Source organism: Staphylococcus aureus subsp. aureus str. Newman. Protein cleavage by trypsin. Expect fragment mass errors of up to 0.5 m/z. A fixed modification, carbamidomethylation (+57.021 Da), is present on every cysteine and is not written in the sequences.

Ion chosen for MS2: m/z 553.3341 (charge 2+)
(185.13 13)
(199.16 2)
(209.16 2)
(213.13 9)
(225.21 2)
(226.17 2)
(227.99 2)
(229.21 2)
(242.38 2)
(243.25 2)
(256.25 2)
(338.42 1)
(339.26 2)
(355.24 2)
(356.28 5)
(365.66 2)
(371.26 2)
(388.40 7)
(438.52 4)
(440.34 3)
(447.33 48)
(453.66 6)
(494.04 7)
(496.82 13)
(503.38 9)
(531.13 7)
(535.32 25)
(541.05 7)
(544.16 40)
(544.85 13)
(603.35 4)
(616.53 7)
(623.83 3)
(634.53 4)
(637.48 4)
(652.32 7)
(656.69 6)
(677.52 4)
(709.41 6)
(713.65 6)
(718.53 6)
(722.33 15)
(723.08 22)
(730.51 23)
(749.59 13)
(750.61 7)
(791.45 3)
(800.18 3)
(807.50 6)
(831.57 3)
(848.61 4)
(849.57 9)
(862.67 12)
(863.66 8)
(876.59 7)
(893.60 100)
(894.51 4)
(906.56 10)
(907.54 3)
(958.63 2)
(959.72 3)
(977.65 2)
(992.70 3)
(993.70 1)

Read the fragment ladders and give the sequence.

The precursor ion (m/z 553.3341, charge 2+) has a neutral mass of 1104.654 Da.

Series: y; read from: C-terminus; start: water plus a proton (19.018):
y? 388.40: +369.38 = a gap that this step does not resolve
y? 503.38: +114.98 = D
y? 616.53: +113.15 = L/I
y? 730.51: +113.98 = N
y? 893.60: +163.09 = Y
y? 992.70: +99.10 = V
How far from the last y ion to MH+? 112.96 = L/I

The b-ion series, read from the N-terminus, with a start of 1.007 (one proton):
b2 213.13: +212.12 = a gap that may be D + P, or L/I + V (this step gives no order)
b? 603.35: +390.22 = a gap that this step does not resolve
b? 718.53: +115.18 = D
b? 831.57: +113.04 = L/I
b? 959.72: +128.15 = K/Q
Interval from the last b ion to the full peptide (MH+ less H2O): 127.93 = K/Q

Peptide: LVYNIDLKK | calculated mass: 1104.654 Da. The masses do not tell L from I or K from Q, so that choice is not read from the ladders.

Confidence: 99%
Matched peaks:
a2 185.13
b2 213.13
y3-17 371.26
y3 388.40
y7^2 447.33
y8^2 496.82
y4 503.38
precursor-18^2 544.16
b5 603.35
y5 616.53
b6 718.53
y6 730.51
b7 831.57
y7-17 876.59
y7 893.60
y7 13C 894.51
b8 959.72
y8 992.70
y8 13C 993.70